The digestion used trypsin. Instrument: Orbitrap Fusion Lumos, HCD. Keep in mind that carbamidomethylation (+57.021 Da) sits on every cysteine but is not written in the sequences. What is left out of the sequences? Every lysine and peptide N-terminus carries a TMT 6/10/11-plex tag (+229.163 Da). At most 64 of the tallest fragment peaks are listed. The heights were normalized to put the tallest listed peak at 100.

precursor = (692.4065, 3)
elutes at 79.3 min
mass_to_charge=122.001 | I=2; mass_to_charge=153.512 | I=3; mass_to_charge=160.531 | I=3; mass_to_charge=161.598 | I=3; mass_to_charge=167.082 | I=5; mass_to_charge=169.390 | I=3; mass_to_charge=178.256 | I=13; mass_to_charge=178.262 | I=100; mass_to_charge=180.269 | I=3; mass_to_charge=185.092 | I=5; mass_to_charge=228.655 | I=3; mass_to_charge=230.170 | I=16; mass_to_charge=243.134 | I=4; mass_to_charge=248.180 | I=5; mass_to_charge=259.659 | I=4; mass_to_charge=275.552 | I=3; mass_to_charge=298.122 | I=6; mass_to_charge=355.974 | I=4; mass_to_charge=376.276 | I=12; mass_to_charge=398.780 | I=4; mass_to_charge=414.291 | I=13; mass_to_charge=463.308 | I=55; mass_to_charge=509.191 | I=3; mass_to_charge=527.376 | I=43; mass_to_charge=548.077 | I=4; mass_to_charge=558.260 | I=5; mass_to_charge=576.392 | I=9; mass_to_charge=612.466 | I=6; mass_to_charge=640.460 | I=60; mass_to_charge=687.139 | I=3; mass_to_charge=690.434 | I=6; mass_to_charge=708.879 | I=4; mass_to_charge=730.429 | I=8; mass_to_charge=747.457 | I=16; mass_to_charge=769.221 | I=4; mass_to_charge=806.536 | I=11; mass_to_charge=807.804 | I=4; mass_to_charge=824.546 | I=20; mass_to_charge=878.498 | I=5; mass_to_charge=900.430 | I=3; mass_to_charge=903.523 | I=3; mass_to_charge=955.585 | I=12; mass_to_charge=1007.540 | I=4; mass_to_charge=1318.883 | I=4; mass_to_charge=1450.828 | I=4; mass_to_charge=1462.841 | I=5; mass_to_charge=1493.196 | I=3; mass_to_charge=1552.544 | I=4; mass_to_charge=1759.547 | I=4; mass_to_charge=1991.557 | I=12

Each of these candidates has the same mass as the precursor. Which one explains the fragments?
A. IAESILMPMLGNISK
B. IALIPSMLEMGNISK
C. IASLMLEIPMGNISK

B, which is IALIPSMLEMGNISK. b and y ions that find a matching peak: 6 for A, 12 for B and 7 for C.

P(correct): 99%
Marked peaks: 376.276 [y1]; 463.308 [y2]; 576.392 [y3]; 690.434 [y4]; 747.457 [y5]; 878.498 [y6]; 1007.540 [y7]; 414.291 [b2]; 527.376 [b3]; 640.460 [b4]; 824.546 [b6]; 955.585 [b7]; 730.429 [y5-NH3]; 806.536 [b6-H2O]; 612.466 [a4]; 167.082 [int PS-H2O]; 185.092 [int PS]; 243.134 [int LE]; 558.260 [int PSMLE]; 230.170 [tag ion]